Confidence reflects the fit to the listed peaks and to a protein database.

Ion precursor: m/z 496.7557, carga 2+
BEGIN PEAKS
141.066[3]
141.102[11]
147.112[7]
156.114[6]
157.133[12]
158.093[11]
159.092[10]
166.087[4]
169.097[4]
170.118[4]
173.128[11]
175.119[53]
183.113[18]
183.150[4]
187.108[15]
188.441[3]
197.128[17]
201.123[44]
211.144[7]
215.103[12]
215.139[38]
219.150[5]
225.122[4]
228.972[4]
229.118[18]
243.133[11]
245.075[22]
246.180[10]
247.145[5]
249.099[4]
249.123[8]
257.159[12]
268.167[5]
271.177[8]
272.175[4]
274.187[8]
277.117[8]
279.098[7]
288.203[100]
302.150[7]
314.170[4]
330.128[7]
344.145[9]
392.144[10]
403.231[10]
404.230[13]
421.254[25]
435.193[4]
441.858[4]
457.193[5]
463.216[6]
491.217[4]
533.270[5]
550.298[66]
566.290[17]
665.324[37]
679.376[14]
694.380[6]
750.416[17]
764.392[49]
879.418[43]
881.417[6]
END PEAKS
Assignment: IDVDEFVR
Conf.: high
Calculated mass: 991.4975 Da; Matched intensity: 54%; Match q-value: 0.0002; Protein: Developmental regulator flbA (MMYC01_208962, A0A175VRL4); Protein's organism: Madurella mycetomatis; Precursor neutral mass: 991.497 Da; Residues the ladder does not order: none
Peak annotations: 158.093: y1-NH3; 175.119: y1; 187.108: internal DV-CO; 201.123: a2; 215.103: internal DV; 219.150: internal FV-CO; 229.118: b2; 245.075: internal DE; 247.145: internal FV; 249.123: internal EF-CO; 257.159: y2-NH3; 274.187: y2; 277.117: internal EF; 330.128: internal DVD; 344.145: internal VDE; 392.144: internal DEF; 404.230: y3-NH3; 421.254: y3; 533.270: y4-NH3; 550.298: y4; 665.324: y5; 764.392: y6; 879.418: y7

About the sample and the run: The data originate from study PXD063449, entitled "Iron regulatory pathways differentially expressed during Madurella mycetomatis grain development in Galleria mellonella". Species sampled: Madurella mycetomatis. Recorded for this sample: strain: MM55; material: mycelia; treatment: iron limitation; time: 7 days; medium: iron-deplete yeast nitrogen base with glucose and glutamine, pH 6.5; extract: SDS lysate, FASP tryptic digest. Enzyme: trypsin. Data were collected with HCD fragmentation on Q Exactive.